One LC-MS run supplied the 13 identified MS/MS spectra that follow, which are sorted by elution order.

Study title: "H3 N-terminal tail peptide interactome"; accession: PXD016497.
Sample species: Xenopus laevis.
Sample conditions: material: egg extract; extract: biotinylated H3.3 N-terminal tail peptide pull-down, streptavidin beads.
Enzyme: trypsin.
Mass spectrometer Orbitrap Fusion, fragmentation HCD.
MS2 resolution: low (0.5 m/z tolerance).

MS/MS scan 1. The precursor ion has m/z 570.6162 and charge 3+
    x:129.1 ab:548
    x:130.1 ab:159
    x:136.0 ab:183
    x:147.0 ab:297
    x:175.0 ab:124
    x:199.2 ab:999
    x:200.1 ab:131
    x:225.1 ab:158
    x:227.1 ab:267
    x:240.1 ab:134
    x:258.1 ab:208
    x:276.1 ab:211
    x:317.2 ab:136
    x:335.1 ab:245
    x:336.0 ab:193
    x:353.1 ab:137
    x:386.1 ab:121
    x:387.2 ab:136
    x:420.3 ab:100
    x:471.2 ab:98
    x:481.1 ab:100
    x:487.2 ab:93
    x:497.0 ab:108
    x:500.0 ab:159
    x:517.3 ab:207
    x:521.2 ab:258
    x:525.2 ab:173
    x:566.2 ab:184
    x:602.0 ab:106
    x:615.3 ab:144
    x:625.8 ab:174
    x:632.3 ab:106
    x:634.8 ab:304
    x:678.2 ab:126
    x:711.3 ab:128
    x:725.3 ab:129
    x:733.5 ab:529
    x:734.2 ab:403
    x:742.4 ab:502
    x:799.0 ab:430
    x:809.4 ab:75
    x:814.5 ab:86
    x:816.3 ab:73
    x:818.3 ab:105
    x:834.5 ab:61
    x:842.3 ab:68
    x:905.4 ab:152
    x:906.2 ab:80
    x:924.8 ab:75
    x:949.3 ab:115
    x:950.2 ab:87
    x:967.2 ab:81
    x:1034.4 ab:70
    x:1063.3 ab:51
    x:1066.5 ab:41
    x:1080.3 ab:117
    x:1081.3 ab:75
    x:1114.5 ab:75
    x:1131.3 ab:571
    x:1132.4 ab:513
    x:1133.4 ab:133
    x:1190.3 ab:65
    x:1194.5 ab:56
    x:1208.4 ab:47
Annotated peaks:
- y1, 147.0
- y2, 276.1
- y4, 517.3
- y5, 632.3
- y7, 818.3
- y8, 905.4
- y9, 1034.4
- y10, 1131.3
- y10^2, 566.2
- y11^2, 634.8
- y12^2, 678.2
- y13^2, 742.4
- y14^2, 799.0
- b2, 227.1
- y1-H2O, 129.1
- y2-H2O, 258.1
- y3-H2O, 386.1
- y3-NH3, 387.2
- y5-NH3, 615.3
- y11-H2O^2, 625.8
- y13-H2O^2, 733.5
- a2, 199.2
- y8+i, 906.2
- y10+i, 1132.4
Interpretation: LIQSHPESADDIQEK
Confidence in the match: almost certain, 99%

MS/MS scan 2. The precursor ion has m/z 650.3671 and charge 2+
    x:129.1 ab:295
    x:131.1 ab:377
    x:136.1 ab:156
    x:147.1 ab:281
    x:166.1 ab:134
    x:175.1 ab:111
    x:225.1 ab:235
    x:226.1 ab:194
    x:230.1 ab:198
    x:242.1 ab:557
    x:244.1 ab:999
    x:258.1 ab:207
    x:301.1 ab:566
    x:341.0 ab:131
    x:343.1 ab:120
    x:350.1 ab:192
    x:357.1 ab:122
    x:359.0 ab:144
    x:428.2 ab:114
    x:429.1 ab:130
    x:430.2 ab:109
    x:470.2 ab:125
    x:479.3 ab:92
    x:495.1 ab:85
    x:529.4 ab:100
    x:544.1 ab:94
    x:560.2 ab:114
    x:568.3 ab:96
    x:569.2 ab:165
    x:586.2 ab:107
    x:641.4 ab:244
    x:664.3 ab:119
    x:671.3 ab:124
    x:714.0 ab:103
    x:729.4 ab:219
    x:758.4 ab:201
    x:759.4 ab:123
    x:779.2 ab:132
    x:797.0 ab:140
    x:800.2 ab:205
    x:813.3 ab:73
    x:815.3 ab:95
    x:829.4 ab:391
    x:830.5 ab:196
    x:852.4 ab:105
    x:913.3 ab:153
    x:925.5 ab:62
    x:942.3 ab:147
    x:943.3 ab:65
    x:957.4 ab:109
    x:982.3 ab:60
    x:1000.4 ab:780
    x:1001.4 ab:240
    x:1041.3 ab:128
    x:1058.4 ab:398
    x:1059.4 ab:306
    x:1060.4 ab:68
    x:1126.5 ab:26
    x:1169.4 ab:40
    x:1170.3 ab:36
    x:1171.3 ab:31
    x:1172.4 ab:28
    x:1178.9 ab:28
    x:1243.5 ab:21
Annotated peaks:
- y1, 147.1
- y2, 244.1
- y3, 357.1
- y4, 428.2
- y7, 671.3
- y8, 758.4
- y9, 829.4
- y10, 957.4
- y10^2, 479.3
- y11, 1058.4
- b2, 242.1
- b3, 343.1
- y1-H2O, 129.1
- y12-NH3, 1169.4
- b2-NH3, 225.1
- b10-H2O, 925.5
- p-H2O^2, 641.4
- y8+i, 759.4
- y9+i, 830.5
- y11+i, 1059.4
- y12-NH3+i, 1170.3
Interpretation: LQTQASGSVAIPK
Confidence in the match: almost certain, 99%

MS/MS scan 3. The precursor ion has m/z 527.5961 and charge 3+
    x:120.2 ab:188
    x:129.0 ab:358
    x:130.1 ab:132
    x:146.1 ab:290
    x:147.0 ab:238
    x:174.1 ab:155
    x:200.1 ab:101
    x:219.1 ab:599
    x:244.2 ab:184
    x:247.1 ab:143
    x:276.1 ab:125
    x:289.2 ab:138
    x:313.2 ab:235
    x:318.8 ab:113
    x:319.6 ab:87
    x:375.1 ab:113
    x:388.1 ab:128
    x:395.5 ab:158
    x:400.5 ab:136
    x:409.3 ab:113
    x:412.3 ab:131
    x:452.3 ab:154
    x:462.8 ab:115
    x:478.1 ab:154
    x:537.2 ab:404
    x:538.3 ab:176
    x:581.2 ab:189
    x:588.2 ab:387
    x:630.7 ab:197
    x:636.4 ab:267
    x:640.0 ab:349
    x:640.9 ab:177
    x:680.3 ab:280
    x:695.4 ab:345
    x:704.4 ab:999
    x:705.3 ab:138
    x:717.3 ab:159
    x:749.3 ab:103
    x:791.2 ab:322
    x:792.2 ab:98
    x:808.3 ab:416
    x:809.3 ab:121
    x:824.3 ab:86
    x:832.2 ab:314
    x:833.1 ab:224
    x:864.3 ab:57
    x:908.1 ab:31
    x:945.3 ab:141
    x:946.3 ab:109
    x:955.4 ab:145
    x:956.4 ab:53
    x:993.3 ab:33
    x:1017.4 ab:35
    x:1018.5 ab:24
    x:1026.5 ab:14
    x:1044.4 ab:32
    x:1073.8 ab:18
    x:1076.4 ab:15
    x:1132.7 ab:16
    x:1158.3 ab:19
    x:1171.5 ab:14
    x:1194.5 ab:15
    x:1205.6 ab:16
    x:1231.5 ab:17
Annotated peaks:
- y4, 537.2
- y5, 636.4
- y5^2, 318.8
- y6, 749.3
- y6^2, 375.1
- y7, 864.3
- y7^3, 289.2
- y8, 993.3
- y10^2, 640.0
- y11^2, 704.4
- b1, 174.1
- b4, 588.2
- b5, 717.3
- b6, 832.2
- b7, 945.3
- b8, 1044.4
- y1-H2O, 129.0
- y2-H2O, 200.1
- y11-H2O^2, 695.4
- a1, 146.1
- y4+i, 538.3
- b7+i, 946.3
Interpretation: [+42.0106]-MEEREDLVYRAK
Confidence in the match: almost certain, 99%

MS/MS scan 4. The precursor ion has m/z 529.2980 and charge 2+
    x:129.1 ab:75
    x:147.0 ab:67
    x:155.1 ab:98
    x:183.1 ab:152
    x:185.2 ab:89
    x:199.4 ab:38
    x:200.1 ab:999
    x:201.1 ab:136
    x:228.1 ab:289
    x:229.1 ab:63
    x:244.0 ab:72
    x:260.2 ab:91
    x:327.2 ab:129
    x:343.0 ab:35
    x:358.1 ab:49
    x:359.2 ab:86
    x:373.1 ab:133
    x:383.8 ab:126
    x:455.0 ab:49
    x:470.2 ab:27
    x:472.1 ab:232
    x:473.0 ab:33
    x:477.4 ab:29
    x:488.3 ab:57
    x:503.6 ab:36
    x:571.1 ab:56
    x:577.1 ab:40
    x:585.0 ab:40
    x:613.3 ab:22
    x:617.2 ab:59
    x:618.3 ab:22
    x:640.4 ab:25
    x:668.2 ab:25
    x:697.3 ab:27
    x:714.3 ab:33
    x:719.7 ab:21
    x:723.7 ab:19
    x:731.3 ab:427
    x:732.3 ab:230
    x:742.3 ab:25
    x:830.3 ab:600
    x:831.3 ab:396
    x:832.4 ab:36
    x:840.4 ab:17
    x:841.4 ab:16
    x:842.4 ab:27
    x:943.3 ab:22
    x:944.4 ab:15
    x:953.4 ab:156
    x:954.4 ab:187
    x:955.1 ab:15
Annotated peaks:
- y1, 147.0
- y2, 260.2
- y3, 359.2
- y4, 488.3
- y5, 617.2
- y6, 731.3
- y7, 830.3
- y8^2, 472.1
- b2, 228.1
- b3, 327.2
- y4-H2O, 470.2
- y6-NH3, 714.3
- a2, 200.1
- y5+i, 618.3
- y6+i, 732.3
- y7+i, 831.3
Interpretation: NLVNEEVLK
Confidence in the match: almost certain, 99%

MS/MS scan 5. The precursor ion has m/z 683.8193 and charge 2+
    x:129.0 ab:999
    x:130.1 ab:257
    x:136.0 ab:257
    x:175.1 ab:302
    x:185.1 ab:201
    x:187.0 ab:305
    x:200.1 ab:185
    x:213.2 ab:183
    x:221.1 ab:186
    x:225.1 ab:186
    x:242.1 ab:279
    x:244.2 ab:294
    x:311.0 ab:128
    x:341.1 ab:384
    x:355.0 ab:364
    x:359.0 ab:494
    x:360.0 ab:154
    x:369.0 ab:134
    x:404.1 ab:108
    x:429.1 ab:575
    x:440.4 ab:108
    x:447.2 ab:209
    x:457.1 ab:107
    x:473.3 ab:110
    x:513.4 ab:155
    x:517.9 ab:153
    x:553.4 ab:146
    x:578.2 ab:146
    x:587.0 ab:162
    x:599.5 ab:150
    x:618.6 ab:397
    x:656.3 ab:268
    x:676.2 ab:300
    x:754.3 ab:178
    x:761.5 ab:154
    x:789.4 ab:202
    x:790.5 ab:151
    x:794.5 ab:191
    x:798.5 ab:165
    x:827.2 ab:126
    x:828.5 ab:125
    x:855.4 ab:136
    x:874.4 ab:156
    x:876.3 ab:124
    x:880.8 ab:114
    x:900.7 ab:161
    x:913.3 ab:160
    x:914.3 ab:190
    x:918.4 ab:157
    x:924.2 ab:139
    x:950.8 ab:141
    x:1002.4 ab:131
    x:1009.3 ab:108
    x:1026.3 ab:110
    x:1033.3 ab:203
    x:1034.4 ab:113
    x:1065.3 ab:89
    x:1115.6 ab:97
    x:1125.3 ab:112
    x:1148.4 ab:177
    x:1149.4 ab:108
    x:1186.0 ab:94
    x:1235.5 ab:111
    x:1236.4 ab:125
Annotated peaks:
- y1, 175.1
- y5, 676.2
- y6, 789.4
- y7, 918.4
- y8, 1033.3
- y9, 1148.4
- y10, 1235.5
- y10^2, 618.6
- b5, 578.2
- y8+i, 1034.4
- y9+i, 1149.4
Interpretation: MSDDEIMEKLR
Confidence in the match: highly likely, 90%

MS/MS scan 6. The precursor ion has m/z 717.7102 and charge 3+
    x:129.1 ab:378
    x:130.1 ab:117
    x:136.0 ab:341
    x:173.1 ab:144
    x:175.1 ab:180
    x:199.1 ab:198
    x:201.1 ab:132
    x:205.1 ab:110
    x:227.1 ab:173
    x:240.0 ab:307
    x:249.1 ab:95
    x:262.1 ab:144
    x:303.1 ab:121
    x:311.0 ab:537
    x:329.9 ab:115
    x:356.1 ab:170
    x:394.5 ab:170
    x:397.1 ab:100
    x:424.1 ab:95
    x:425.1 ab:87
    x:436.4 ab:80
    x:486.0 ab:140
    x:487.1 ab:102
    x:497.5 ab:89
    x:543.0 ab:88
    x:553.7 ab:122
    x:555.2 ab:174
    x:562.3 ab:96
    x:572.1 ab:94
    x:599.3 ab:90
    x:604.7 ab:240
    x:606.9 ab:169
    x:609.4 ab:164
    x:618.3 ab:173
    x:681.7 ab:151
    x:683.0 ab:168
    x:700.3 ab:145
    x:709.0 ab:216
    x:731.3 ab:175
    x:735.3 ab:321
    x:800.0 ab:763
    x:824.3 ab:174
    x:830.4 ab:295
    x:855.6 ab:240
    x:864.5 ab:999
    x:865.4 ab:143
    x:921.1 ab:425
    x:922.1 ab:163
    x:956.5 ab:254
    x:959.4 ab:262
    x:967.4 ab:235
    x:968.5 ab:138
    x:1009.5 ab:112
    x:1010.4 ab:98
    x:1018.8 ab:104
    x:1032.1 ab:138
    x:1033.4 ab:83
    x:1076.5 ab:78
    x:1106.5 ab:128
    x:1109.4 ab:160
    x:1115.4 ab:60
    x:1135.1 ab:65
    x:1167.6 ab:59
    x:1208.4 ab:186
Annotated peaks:
- y1, 175.1
- y2, 303.1
- y10^2, 606.9
- y12^2, 735.3
- y13^2, 800.0
- y14^2, 864.5
- y15^2, 921.1
- y16^2, 956.5
- b2, 240.0
- b3, 311.0
- b4, 424.1
- y14-H2O^2 or y7-NH3, 855.6
Interpretation: [-17.0265]-QQALEEEQARLQALKEQR
Confidence in the match: almost certain, 99%

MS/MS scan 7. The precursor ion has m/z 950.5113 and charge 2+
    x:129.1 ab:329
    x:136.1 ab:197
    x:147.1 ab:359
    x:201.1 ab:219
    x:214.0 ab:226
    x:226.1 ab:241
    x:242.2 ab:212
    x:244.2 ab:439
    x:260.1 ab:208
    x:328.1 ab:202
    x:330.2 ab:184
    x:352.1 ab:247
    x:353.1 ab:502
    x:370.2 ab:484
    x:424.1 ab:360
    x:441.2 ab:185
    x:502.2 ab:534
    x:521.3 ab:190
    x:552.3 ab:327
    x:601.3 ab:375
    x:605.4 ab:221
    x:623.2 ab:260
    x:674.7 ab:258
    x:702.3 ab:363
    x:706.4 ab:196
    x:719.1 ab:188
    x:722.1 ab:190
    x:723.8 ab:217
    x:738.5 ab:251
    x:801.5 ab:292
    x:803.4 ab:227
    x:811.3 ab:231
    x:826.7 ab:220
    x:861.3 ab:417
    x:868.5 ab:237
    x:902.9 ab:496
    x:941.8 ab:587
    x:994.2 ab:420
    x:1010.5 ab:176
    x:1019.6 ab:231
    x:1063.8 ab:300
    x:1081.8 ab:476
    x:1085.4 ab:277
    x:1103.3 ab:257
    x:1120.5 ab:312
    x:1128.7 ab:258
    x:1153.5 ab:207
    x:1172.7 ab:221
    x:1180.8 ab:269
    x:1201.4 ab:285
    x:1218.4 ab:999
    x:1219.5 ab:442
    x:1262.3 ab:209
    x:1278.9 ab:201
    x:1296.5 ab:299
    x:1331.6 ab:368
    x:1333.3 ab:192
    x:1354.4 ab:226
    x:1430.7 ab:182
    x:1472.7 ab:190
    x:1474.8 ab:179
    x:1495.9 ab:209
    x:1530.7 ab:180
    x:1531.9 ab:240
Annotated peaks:
- y1, 147.1
- y2, 260.1
- y4, 502.2
- y5, 601.3
- y6, 702.3
- y7, 801.5
- y11, 1218.4
- y12, 1331.6
- y14, 1530.7
- b3, 370.2
- b4, 441.2
- b3-H2O, 352.1
- b3-NH3, 353.1
- b4-NH3, 424.1
- a2, 214.0
- b2 or y2-H2O, 242.2
- p-H2O^2, 941.8
- y11+i, 1219.5
Interpretation: QLQAQISNSEVTVNQLK
Confidence in the match: almost certain, 99%

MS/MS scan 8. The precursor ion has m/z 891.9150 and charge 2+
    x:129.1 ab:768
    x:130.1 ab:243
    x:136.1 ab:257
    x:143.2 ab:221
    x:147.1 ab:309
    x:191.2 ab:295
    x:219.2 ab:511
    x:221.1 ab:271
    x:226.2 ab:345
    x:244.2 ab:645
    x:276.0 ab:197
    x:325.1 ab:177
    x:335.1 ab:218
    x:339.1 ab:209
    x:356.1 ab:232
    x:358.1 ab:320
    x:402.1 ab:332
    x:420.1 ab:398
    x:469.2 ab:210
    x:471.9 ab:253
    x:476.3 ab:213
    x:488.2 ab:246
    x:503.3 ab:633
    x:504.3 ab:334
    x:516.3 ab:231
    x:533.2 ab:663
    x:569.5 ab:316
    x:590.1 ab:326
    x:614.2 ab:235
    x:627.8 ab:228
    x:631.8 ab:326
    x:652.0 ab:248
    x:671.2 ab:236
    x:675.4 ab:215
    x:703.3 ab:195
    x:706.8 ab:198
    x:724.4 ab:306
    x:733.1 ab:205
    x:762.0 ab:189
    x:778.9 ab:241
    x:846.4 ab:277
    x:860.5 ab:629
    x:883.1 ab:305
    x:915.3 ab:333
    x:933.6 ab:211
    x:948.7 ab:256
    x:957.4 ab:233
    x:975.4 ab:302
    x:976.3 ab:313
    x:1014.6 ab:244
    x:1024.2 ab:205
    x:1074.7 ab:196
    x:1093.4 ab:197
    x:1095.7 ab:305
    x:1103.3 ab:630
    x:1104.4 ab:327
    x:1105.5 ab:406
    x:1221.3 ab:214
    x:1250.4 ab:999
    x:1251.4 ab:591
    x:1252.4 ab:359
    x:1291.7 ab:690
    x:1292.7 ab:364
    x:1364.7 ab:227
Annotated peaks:
- y1, 147.1
- y3, 335.1
- y5, 503.3
- y9, 975.4
- y9^2, 488.2
- y11, 1103.3
- y12, 1250.4
- b4, 420.1
- b5, 533.2
- y1-H2O, 129.1
- y6-H2O, 614.2
- y9-H2O, 957.4
- b4-H2O, 402.1
- p-H2O^2, 883.1
- y11+i, 1104.4
- y12+i, 1251.4
Interpretation: M[+15.9949]ASNIFGAVEDEPASTK
Confidence in the match: almost certain, 98%

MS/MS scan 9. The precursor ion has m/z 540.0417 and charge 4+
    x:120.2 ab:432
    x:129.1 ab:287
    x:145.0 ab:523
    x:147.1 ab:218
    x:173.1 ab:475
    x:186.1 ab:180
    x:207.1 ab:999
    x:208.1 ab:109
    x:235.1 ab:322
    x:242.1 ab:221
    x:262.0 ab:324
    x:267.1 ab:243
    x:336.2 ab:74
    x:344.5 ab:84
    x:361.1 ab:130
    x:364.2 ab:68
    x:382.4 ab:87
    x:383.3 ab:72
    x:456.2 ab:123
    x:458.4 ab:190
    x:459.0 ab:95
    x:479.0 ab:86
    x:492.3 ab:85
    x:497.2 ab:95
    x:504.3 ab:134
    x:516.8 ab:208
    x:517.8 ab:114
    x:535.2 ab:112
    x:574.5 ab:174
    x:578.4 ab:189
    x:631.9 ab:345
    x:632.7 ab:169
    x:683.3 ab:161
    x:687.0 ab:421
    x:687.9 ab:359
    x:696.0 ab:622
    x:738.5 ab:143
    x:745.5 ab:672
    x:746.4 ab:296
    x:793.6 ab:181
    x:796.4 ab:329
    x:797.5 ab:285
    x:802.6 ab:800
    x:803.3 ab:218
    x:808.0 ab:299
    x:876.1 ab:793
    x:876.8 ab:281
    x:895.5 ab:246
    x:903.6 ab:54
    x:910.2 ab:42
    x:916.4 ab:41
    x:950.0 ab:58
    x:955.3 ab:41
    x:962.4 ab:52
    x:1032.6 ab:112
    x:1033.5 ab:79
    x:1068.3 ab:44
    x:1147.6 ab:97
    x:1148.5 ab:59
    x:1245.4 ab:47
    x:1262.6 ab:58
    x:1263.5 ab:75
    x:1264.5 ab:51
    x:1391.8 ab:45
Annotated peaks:
- y1, 147.1
- y4, 456.2
- y6, 683.3
- y7, 796.4
- y9, 1032.6
- y9^2, 516.8
- y10, 1147.6
- y10^2, 574.5
- y12^2, 696.0
- y13^2, 745.5
- y14^2, 802.6
- y15^2, 876.1
- y16^2, 950.0
- b2, 173.1
- y1-H2O, 129.1
- y12-H2O^2, 687.0
- y14-H2O^2, 793.6
- b3-H2O, 242.1
- a2, 145.0
- y11^2 or b11^2, 631.9
- b8 or y8, 895.5
- immonium F, 120.2
- y9+i, 1033.5
- y10+i, 1148.5
Interpretation: ATSFFNVQDDHVIARPLVK
Confidence in the match: almost certain, 99%

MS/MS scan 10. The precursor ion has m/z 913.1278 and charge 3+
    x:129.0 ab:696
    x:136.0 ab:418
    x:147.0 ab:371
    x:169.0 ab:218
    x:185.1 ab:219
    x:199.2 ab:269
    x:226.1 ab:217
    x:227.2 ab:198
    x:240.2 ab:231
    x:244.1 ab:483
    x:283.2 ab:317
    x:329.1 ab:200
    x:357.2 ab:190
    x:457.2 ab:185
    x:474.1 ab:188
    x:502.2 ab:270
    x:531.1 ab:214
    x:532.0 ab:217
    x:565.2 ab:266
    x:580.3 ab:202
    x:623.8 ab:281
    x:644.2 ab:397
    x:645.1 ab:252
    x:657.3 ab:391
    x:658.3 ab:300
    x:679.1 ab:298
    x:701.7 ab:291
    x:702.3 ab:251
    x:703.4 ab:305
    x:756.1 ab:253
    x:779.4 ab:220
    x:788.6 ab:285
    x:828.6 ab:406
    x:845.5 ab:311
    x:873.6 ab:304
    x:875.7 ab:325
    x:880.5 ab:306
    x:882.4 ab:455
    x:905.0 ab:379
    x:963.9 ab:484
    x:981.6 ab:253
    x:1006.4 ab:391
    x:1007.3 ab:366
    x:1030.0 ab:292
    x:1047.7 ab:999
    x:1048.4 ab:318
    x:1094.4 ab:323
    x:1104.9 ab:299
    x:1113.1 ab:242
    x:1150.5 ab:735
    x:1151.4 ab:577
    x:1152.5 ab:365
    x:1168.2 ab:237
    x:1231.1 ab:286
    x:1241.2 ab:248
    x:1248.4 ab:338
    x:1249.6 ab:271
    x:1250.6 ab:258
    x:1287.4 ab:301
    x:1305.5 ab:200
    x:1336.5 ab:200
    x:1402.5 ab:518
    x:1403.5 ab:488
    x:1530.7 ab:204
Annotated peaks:
- y1, 147.0
- y8, 1006.4
- y10, 1248.4
- y11, 1305.5
- y12, 1402.5
- y12^2, 701.7
- y14, 1530.7
- y18^2, 963.9
- y20^2, 1047.7
- b3, 474.1
- b4, 531.1
- b5, 644.2
- b10, 1094.4
- b22^3, 788.6
- y1-H2O, 129.0
- y3-H2O, 357.2
- b12-H2O^2, 623.8
- immonium Y, 136.0
- y10+i, 1249.6
- y12+i, 1403.5
Interpretation: [+42.0106]-M[+15.9949]FHGIPAPANIGAPGNKPELYEEVK
Confidence in the match: highly likely, 90%

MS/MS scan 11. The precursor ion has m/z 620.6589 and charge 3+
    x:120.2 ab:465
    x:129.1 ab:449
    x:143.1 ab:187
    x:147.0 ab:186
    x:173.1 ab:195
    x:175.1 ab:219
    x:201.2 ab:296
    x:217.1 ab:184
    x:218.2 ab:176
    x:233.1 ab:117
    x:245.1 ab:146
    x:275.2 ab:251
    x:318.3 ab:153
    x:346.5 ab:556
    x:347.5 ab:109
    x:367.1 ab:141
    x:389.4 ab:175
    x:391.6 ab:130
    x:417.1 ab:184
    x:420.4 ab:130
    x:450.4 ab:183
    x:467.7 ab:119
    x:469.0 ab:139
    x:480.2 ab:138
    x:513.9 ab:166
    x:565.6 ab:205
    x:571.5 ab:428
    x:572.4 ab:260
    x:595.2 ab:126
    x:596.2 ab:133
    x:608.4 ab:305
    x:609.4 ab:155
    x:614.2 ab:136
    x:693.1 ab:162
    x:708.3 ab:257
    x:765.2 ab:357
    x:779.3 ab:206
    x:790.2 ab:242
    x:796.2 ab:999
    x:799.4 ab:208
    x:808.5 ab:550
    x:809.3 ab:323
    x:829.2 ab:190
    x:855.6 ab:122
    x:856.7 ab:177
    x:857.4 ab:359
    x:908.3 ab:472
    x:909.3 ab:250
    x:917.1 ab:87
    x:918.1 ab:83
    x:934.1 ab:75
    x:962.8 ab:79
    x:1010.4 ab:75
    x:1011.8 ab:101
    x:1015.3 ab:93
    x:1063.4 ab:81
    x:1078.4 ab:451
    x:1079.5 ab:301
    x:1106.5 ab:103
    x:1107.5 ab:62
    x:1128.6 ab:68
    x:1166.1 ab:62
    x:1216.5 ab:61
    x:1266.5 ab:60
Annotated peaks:
- y1, 147.0
- y3, 275.2
- y5, 417.1
- y9, 779.3
- y10, 908.3
- y12, 1078.4
- y13^2, 608.4
- y15^2, 708.3
- y16^2, 765.2
- y17^2, 808.5
- y18^2, 856.7
- y18^3, 571.5
- b2, 245.1
- b7^2, 391.6
- b8^2, 420.4
- y1-H2O, 129.1
- y17-H2O^2, 799.4
- b9-H2O^2, 467.7
- b10-H2O, 1063.4
- b12-H2O^2, 596.2
- a2, 217.1
- immonium F, 120.2
- y10+i, 909.3
- y12+i, 1079.5
Interpretation: FPSLSLHGIEGAFSAAGAK
Confidence in the match: almost certain, 99%

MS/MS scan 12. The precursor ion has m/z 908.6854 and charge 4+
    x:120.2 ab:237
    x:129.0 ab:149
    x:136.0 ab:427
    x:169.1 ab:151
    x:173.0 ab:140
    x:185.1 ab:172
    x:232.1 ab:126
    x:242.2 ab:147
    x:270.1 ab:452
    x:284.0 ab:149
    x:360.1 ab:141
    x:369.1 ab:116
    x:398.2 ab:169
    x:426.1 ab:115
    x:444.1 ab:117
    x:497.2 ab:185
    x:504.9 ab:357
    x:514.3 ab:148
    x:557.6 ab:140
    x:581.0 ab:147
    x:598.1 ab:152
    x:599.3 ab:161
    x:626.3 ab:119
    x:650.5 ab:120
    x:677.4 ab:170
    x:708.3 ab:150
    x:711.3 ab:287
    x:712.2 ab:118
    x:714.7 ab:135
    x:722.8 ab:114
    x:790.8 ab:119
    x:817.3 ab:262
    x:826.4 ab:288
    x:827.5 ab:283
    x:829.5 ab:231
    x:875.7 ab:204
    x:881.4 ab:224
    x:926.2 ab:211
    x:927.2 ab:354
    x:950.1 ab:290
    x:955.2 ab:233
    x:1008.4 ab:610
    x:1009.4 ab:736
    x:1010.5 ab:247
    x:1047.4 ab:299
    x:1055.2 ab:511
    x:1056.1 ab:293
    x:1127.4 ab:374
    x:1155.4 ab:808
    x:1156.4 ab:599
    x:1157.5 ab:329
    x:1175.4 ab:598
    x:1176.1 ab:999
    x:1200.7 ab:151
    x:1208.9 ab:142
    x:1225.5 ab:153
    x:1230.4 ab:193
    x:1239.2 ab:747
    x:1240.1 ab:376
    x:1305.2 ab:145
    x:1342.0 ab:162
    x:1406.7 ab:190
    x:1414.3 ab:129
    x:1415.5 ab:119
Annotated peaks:
- y2, 232.1
- y3, 360.1
- y4, 497.2
- y5, 598.1
- y6, 711.3
- y8, 881.4
- y9, 1009.4
- y11^2, 626.3
- y16^2, 926.2
- y19^2, 1055.2
- y23^2, 1239.2
- b5, 677.4
- b8, 1008.4
- b8^2, 504.9
- b9, 1155.4
- b14^2, 790.8
- b12-H2O, 1406.7
- immonium F, 120.2
- immonium Y, 136.0
- y6+i, 712.2
- y9+i, 1010.5
- b9+i, 1156.4
Interpretation: EVRYEPYAFPGDVGSINCGYYELQAVLTHQGR
Confidence in the match: highly likely, 90%

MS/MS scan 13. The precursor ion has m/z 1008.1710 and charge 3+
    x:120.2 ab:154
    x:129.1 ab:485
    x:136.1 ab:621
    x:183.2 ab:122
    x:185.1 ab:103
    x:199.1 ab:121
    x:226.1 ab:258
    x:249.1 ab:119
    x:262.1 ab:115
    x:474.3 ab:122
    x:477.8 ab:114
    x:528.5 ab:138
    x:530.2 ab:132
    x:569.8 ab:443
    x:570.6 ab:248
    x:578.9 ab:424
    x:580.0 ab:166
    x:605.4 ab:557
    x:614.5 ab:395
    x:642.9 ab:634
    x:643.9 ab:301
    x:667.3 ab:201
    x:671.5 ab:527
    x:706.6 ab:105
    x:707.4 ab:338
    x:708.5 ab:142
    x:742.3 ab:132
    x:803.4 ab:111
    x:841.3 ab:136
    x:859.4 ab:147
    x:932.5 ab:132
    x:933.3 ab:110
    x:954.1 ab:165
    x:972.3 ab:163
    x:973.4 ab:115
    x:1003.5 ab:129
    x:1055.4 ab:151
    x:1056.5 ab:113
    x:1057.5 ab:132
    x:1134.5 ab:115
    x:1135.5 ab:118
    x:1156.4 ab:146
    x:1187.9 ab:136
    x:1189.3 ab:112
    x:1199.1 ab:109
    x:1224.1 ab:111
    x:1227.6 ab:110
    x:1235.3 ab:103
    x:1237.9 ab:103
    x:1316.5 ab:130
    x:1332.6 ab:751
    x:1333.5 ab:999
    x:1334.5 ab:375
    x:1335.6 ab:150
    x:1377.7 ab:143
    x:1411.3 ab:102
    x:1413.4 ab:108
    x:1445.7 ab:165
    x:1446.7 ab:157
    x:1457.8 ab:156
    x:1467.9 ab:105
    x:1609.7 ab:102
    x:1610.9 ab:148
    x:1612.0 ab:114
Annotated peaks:
- y2, 262.1
- y4, 474.3
- y7, 803.4
- y8, 932.5
- y9, 1003.5
- y10, 1134.5
- y12, 1332.6
- y13, 1445.7
- b7, 707.4
- b11, 1057.5
- y1-H2O, 129.1
- y24-H2O^2, 1199.1
- a2, 183.2
- immonium Y, 136.1
- b7+i, 708.5
- y13+i, 1446.7
Interpretation: IPQVAVVCGSCTAGGAYIPTMAEETVIVDK
Confidence in the match: highly likely, 90%